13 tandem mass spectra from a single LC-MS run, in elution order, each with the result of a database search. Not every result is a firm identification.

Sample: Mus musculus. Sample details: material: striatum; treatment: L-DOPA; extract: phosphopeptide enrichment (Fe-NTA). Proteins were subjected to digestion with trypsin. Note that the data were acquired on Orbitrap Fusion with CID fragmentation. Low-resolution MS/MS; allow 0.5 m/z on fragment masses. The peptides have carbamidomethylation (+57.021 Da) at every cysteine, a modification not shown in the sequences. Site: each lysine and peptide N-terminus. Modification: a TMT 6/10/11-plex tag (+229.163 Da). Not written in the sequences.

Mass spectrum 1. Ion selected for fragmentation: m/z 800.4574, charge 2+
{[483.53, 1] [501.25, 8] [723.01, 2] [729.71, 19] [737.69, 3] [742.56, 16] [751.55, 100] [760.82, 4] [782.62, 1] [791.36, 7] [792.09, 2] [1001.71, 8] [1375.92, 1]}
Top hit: TTS[Phospho]PNKGK, uncertain, 45%; T[Phospho]TSPNKGK, outside chance, 5%; anything else, uncertain, 50%
Matched peaks, taking the likeliest candidate: 1001.71 -> y5 | 501.25 -> b3-H3PO4 | 751.55 -> precursor-H3PO4++ | 791.36 -> precursor-H2O++

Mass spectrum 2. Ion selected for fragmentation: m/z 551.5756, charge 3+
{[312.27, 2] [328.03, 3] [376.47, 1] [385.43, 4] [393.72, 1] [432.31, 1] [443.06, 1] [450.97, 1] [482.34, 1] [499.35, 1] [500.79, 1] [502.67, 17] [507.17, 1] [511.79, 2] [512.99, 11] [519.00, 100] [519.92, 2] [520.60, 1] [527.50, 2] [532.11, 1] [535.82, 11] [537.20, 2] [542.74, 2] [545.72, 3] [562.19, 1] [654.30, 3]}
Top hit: SDGS[Phospho]LDDGDGIHR, favoured, 80%; S[Phospho]DGSLDDGDGIHR, outside chance, 20%
Matched peaks, taking the likeliest candidate: 654.30 -> y6 | 328.03 -> y6++ | 519.00 -> precursor-H3PO4+++ | 545.72 -> precursor-H2O+++

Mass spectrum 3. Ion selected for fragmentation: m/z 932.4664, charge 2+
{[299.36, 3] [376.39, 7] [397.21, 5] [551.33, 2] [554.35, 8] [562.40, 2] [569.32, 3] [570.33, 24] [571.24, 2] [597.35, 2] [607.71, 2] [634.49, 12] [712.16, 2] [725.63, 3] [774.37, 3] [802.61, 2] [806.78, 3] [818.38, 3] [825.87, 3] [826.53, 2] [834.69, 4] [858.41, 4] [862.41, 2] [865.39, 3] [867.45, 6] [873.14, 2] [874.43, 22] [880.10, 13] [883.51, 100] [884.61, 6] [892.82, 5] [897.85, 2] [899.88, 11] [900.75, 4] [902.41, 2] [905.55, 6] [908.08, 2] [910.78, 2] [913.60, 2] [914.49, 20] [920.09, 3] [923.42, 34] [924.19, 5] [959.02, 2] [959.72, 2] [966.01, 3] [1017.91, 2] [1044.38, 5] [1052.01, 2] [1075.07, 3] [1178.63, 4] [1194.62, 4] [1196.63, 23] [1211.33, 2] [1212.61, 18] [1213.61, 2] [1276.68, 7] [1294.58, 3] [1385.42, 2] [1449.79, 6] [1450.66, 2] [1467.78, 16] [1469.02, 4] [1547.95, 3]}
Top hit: S[Phospho]PGTPAGEGSGSPPK, probable, 90%; SPGT[Phospho]PAGEGSGSPPK, outside chance, 5%
Modifications: phosphorylation on S1
Calculated monoisotopic mass: 1862.9181 Da
Matched peaks, taking the likeliest candidate: 376.39 -> y1 | 570.33 -> y3 | 858.41 -> y7 | 1212.61 -> y11 | 1467.78 -> y14 | 397.21 -> b1 | 1294.58 -> b12 | 1194.62 -> y11-H2O | 1449.79 -> y14-H2O | 554.35 -> b4-H3PO4 | 1196.63 -> b12-H3PO4 | 1276.68 -> b12-H2O | 883.51 -> precursor-H3PO4++ | 923.42 -> precursor-H2O++ | 571.24 -> y3 iso1 | 1213.61 -> y11 iso1

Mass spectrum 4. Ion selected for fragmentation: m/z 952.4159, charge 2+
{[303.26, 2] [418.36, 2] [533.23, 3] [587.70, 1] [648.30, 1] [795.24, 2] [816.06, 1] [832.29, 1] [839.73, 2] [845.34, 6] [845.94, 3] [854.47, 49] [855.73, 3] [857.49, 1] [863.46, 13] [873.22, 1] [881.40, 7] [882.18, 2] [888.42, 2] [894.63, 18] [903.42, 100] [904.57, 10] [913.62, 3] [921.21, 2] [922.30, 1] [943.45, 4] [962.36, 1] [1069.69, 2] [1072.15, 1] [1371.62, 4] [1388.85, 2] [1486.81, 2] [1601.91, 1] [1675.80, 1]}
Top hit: KS[Phospho]S[Phospho]TSFDDDAGR, outside chance, 35%; KS[Phospho]STS[Phospho]FDDDAGR, outside chance, 15%; KSS[Phospho]TS[Phospho]FDDDAGR, outside chance, 15%; KS[Phospho]ST[Phospho]SFDDDAGR, outside chance, 10%; anything else, outside chance, 25%
Matched peaks, taking the likeliest candidate: 303.26 -> y3 | 418.36 -> y4 | 533.23 -> y5 | 795.24 -> y7 | 1371.62 -> b7 | 1388.85 -> b8-H3PO4 | 903.42 -> precursor-H3PO4++ | 943.45 -> precursor-H2O++

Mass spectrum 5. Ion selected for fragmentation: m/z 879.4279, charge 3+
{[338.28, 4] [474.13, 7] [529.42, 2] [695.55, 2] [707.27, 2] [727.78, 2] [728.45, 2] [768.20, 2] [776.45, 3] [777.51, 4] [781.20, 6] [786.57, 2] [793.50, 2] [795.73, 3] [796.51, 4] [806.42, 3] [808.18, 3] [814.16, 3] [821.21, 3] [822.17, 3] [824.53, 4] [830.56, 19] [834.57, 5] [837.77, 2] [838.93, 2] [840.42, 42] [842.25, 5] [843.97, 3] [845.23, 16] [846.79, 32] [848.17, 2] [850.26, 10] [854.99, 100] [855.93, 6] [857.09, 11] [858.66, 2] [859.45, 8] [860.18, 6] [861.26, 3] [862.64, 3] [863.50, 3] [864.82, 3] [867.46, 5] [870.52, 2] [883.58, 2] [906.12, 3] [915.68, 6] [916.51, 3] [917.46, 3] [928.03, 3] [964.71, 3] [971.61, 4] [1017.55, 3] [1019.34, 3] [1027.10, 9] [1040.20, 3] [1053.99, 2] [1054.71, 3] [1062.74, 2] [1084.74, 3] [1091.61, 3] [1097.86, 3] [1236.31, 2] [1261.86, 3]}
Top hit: LADVSAPSGGPPPPHS[Phospho]PYSGPPSR, uncertain, 60%; LADVSAPS[Phospho]GGPPPPHSPYSGPPSR, outside chance, 15%; LADVSAPSGGPPPPHSPYS[Phospho]GPPSR, outside chance, 5%; anything else, outside chance, 20%
Matched peaks, taking the likeliest candidate: 860.18 -> y8 | 1027.10 -> y9 | 842.25 -> y8-H2O | 840.42 -> b16-H3PO4++ | 846.79 -> precursor-H3PO4+++ | 861.26 -> y8 iso1

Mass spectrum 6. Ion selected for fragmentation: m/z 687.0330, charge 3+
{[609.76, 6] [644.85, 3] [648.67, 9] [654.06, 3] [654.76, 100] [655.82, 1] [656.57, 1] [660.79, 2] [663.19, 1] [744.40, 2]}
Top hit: SALSSS[Phospho]LRDLSEAGK, outside chance, 15%; SALS[Phospho]SSLRDLSEAGK, outside chance, 15%; SALSSSLRDLS[Phospho]EAGK, outside chance, 10%; SALSS[Phospho]SLRDLSEAGK, outside chance, 10%; anything else, uncertain, 50%
Matched peaks, taking the likeliest candidate: 609.76 -> y9++ | 654.76 -> precursor-H3PO4+++

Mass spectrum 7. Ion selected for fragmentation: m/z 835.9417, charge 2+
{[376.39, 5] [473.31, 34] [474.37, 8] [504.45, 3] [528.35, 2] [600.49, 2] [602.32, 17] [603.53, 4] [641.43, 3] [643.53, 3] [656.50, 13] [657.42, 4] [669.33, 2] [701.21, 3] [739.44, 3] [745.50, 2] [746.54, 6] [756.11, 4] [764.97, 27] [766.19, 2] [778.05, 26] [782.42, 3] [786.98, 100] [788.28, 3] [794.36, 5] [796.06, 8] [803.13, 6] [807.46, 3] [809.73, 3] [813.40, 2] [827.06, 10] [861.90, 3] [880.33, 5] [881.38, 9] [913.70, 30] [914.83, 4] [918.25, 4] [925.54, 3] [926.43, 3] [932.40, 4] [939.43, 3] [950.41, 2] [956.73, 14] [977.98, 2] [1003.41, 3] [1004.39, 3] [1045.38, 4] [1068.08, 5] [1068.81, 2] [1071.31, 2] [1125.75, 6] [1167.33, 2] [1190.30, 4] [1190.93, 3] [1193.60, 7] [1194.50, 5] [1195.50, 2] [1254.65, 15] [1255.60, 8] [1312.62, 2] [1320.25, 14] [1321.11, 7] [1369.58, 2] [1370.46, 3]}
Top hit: QTS[Phospho]LADLEQK, favoured, 65%; QT[Phospho]SLADLEQK, outside chance, 35%
Matched peaks, taking the likeliest candidate: 376.39 -> y1 | 504.45 -> y2 | 746.54 -> y4 | 932.40 -> y6 | 739.44 -> b4 | 925.54 -> b6 | 528.35 -> b3-H3PO4 | 641.43 -> b4-H3PO4 | 782.42 -> a5 | 786.98 -> precursor-H3PO4++ | 827.06 -> precursor-H2O++

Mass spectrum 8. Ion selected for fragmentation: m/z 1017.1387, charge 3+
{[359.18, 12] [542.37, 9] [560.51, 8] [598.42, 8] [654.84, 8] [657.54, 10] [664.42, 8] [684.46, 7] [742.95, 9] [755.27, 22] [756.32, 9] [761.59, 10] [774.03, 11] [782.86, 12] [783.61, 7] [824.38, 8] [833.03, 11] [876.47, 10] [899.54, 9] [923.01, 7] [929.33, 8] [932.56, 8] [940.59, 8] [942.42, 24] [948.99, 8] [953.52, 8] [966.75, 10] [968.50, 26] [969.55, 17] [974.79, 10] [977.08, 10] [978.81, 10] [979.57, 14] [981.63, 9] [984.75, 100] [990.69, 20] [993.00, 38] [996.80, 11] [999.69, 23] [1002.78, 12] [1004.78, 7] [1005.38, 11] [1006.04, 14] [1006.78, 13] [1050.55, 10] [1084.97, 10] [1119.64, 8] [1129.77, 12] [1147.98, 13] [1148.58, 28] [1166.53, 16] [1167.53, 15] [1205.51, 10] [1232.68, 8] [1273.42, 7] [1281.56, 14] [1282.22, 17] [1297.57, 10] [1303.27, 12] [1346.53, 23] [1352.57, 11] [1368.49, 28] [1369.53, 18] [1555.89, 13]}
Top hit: RSSDPALTGLSTS[Phospho]VSDNNFSSEEPSR, outside chance, 25%; RS[Phospho]SDPALTGLSTSVSDNNFSSEEPSR, outside chance, 20%; RSSDPALTGLS[Phospho]TSVSDNNFSSEEPSR, outside chance, 15%; RSS[Phospho]DPALTGLSTSVSDNNFSSEEPSR, outside chance, 15%; anything else, outside chance, 25%
Matched peaks, taking the likeliest candidate: 359.18 -> y3 | 1166.53 -> y10 | 1281.56 -> y11 | 1368.49 -> y12 | 968.50 -> y17++ | 996.80 -> y18++ | 560.51 -> b3 | 942.42 -> b16++ | 999.69 -> b17++ | 1346.53 -> b23++ | 1148.58 -> y10-H2O | 542.37 -> b3-H2O | 742.95 -> b13-H3PO4++ | 990.69 -> b17-H2O++ | 1232.68 -> b22-H3PO4++ | 1297.57 -> b23-H3PO4++ or b11-NH3 | 984.75 -> precursor-H3PO4+++ | 1369.53 -> y12 iso1

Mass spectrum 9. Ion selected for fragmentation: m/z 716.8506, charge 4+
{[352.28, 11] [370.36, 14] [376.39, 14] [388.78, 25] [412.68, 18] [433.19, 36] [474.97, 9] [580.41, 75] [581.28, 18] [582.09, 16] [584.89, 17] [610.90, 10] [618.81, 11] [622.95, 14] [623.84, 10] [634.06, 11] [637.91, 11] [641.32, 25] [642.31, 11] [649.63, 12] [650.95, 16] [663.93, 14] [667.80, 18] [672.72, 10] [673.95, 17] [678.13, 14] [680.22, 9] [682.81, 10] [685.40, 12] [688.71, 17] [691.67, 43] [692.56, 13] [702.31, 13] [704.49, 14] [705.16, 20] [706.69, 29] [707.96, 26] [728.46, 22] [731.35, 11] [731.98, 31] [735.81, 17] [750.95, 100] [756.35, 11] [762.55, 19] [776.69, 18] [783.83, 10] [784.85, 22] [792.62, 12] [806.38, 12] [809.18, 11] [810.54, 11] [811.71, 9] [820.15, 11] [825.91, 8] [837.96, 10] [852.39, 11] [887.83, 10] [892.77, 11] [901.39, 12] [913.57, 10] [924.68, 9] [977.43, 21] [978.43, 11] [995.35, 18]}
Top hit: EDS[Phospho]PLGSPGSQPGTPDEQPVFGK, probable, 85%; EDSPLGS[Phospho]PGSQPGTPDEQPVFGK, outside chance, 10%
Modifications: phosphorylation on S3
Calculated monoisotopic mass: 2863.3683 Da
Matched peaks, taking the likeliest candidate: 376.39 -> y1 | 433.19 -> y2 | 580.41 -> y3 | 776.69 -> y5 | 750.95 -> y12++ | 641.32 -> b3 | 995.35 -> b7 | 731.35 -> b12++ | 977.43 -> b7-H2O | 634.06 -> b11-H3PO4++ | 682.81 -> b11++ or b12-H3PO4++ | 581.28 -> y3 iso1 | 642.31 -> b3 iso1 | 978.43 -> b7-H2O iso1

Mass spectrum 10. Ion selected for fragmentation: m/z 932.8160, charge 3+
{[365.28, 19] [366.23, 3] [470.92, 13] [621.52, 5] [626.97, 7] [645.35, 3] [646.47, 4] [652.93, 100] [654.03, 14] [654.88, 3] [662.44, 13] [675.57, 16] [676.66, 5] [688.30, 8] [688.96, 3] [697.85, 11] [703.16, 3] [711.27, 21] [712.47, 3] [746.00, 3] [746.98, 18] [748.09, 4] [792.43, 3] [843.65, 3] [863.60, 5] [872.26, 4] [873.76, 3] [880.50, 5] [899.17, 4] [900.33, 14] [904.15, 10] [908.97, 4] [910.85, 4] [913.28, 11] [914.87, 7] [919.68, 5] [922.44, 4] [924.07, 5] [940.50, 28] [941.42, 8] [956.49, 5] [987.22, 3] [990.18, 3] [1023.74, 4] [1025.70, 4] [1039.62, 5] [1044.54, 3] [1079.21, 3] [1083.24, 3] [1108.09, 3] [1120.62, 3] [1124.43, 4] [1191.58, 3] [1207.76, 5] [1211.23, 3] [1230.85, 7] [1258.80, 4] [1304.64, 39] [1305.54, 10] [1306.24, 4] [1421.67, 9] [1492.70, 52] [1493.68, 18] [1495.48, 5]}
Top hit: SVATGPMT[Phospho]PQAAAPPAVPPVFPEVR, probable, 90%
Modifications: phosphorylation on T8
Calculated monoisotopic mass: 2795.4284 Da
Matched peaks: 940.50 -> y8 | 470.92 -> y8++ | 1039.62 -> y9 | 1207.76 -> y11 | 1304.64 -> y12 | 652.93 -> y12++ | 688.30 -> y13++ | 872.26 -> y17++ | 645.35 -> b5 | 1421.67 -> b12 | 711.27 -> b12++ | 1492.70 -> b13 | 746.98 -> b13++ | 922.44 -> y8-H2O | 956.49 -> b8-H3PO4 | 662.44 -> b12-H3PO4++ | 697.85 -> b13-H3PO4++ | 900.33 -> precursor-H3PO4+++ | 941.42 -> y8 iso1 | 1305.54 -> y12 iso1 | 1493.68 -> b13 iso1

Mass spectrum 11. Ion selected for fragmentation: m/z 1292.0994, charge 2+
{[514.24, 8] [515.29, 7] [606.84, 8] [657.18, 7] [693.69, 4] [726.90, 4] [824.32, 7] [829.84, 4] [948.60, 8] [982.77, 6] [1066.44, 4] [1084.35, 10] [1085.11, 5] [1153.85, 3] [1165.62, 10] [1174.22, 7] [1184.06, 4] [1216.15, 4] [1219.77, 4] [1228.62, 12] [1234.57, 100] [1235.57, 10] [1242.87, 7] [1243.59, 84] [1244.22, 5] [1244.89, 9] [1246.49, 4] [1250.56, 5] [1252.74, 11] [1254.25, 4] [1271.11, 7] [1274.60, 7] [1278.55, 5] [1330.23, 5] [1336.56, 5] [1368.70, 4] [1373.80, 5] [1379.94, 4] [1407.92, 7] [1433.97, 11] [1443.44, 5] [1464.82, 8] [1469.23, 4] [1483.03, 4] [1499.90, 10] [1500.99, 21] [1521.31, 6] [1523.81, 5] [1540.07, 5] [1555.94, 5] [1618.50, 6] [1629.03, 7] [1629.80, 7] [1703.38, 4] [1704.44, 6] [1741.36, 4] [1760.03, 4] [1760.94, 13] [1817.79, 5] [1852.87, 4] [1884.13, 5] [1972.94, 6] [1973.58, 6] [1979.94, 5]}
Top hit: GASS[Phospho]PDMEPSYGGGLFDMVK, favoured, 70%; GAS[Phospho]SPDMEPSYGGGLFDMVK, outside chance, 15%
Matched peaks, taking the likeliest candidate: 1499.90 -> y12 | 1629.03 -> y13 | 1760.03 -> y14 | 824.32 -> b6 | 1084.35 -> b8 | 514.24 -> b4-H3PO4 | 1066.44 -> b8-H2O | 1250.56 -> b10-H2O | 1243.59 -> precursor-H3PO4++

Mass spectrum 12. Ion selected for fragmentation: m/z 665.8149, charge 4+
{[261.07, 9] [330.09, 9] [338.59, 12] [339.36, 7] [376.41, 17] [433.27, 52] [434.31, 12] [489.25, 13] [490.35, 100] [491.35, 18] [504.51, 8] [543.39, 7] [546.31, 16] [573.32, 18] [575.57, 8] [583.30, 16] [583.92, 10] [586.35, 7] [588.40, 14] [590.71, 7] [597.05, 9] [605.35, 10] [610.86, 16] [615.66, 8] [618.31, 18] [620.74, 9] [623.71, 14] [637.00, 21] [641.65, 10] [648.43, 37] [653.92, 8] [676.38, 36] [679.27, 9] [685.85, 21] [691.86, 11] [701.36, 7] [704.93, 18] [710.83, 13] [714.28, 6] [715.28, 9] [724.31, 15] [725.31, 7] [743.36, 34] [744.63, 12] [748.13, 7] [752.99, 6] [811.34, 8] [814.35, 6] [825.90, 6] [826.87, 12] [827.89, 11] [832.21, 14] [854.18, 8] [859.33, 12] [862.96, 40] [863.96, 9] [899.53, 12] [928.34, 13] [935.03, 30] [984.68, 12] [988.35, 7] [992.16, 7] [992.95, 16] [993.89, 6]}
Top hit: SPESLSS[Phospho]PAMEDLAMEWGGK, favoured, 80%; SPESLS[Phospho]SPAMEDLAMEWGGK, outside chance, 15%
Matched peaks, taking the likeliest candidate: 376.41 -> y1 | 433.27 -> y2 | 490.35 -> y3 | 676.38 -> y4 | 618.31 -> y9++ | 543.39 -> b3 | 743.36 -> b5 | 648.43 -> b10++ | 862.96 -> b14++ | 928.34 -> b15++ | 992.95 -> b16++ | 899.53 -> b7-H3PO4 | 814.35 -> b14-H3PO4++ | 641.65 -> precursor-H3PO4++++ | 434.31 -> y2 iso1 | 491.35 -> y3 iso1

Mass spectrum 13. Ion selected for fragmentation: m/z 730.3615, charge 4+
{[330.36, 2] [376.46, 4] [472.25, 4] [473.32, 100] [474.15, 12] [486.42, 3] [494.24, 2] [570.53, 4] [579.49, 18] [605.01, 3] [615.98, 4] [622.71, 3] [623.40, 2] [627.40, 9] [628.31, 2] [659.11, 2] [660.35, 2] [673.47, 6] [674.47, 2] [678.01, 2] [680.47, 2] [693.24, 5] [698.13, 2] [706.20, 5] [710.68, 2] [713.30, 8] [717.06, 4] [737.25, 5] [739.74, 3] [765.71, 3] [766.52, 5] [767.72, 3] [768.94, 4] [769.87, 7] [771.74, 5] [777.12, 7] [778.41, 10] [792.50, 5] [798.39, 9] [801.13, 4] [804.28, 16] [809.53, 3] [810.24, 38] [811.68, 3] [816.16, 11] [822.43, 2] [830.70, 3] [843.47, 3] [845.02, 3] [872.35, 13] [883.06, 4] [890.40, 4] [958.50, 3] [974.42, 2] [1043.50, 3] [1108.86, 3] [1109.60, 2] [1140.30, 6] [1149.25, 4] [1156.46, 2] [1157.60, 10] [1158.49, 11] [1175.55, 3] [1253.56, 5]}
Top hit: SAPS[Phospho]S[Phospho]APSTPLSTDAPEFLSIPK, outside chance, 20%; S[Phospho]APS[Phospho]SAPSTPLSTDAPEFLSIPK, outside chance, 15%; S[Phospho]APSS[Phospho]APSTPLSTDAPEFLSIPK, outside chance, 15%; SAPS[Phospho]SAPST[Phospho]PLSTDAPEFLSIPK, outside chance, 10%; anything else, uncertain, 40%
Matched peaks, taking the likeliest candidate: 473.32 -> y2 | 890.40 -> b6 | 1175.55 -> b9 | 1157.60 -> b9-H2O | 778.41 -> b13-H2O++ | 872.35 -> b6-H2O or y14++ | 474.15 -> y2 iso1